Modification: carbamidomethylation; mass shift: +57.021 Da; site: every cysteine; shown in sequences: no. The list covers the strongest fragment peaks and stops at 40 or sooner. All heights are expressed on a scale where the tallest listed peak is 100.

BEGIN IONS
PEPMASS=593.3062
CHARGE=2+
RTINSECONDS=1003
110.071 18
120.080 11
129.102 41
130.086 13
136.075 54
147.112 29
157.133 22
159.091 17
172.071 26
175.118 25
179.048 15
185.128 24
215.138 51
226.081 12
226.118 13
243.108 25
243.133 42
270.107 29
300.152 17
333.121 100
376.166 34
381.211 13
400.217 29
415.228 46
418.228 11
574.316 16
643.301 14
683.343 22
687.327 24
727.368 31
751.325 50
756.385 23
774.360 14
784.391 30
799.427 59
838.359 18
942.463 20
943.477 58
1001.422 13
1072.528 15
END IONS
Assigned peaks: 147.112 is y1 +K | 418.228 is y4 +EAA | 574.316 is y6 +GV | 799.427 is y8 +PQ | 400.217 is y8²⁺ | 943.477 is y10 +GS | 1072.528 is y11 +E | 243.133 is b2 +IE | 300.152 is b3 +G | 129.102 is y1-H2O | 130.086 is y1-NH3 | 215.138 is a2
Candidate peptides: {"IEGSPQGVEAAK": "99%"}
Mods: none
Calculated mass: 1184.6037 Da
Precursor mass error: -4.9 ppm
Intensity explained: 34%
Backbone bonds with an ion: 7 of 11
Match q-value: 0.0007
Protein match: Vigilin-like (LOC116290901, A0A6P8HFY0)

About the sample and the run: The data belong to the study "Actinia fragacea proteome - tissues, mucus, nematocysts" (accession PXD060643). The sample comes from Actinia fragacea. Experimental condition: extract: SDT buffer protein extract, trypsin digest. The protease here was trypsin. Instrument used: Q Exactive HF. Fragmentation used: HCD.